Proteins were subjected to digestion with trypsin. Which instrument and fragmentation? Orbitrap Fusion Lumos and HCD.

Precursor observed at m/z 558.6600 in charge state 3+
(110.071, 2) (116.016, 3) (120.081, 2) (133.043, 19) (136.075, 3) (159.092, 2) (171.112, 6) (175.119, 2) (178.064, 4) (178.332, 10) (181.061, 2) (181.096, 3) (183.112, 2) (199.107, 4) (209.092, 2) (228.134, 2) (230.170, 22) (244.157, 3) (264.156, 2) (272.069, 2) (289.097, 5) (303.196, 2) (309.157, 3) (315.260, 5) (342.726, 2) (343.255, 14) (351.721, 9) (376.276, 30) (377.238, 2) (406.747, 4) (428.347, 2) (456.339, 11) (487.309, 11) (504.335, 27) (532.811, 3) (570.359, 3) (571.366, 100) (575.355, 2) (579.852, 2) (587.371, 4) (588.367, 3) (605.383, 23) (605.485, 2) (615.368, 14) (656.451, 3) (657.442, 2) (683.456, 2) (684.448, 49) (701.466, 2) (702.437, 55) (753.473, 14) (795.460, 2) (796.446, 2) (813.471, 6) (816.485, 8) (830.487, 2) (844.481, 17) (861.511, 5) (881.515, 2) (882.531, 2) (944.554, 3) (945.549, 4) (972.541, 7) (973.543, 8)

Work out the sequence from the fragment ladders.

From precursor m/z 558.6600 and charge 3+, the neutral mass comes to 1672.958 Da.

Stepping through the y ions from the C-terminus, beginning from water plus a proton (19.018):
y1 376.276: +357.258 = K(+229.16)
y2 504.335: +128.059 = Q
y3 605.383: +101.048 = T
y4 702.437: +97.054 = P
Delta (MH+ - last y): 971.53 = an open gap

Reading the b ions from the N-terminus, with a proton (1.007) as the start:
b1 343.255: +342.248 = L/I with the terminal +229.16
b2 456.339: +113.084 = L/I
b3 571.366: +115.027 = D
b4 684.448: +113.082 = L/I
b5 844.481: +160.033 = C(+57.02)
b6 972.541: +128.060 = Q

Peptide match (tmt)-LIDLC(cam)QPTQK(tmt); calc. mass 1672.959 Da. Telling L from I takes more than these masses.

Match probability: 0.99
Ions assigned: 133.04 = immonium C(cam); 171.11 = internal PT-CO; 181.10 = internal PT-H2O; 199.11 = internal PT; 230.17 = whole tag; 244.16 = y2-NH3^2; 289.10 = internal C(cam)Q; 303.20 = y3^2; 315.26 = a1; 343.26 = b1; 351.72 = y4^2; 376.28 = y1; 406.75 = y5-H2O^2; 428.35 = a2; 456.34 = b2; 487.31 = y2-NH3; 504.34 = y2; 571.37 = b3; 587.37 = y3-H2O; 605.38 = y3; 656.45 = a4; 684.45 = b4; 702.44 = y4; 813.47 = y5-NH3; 816.49 = a5; 844.48 = b5; 972.54 = b6; 973.54 = b6+i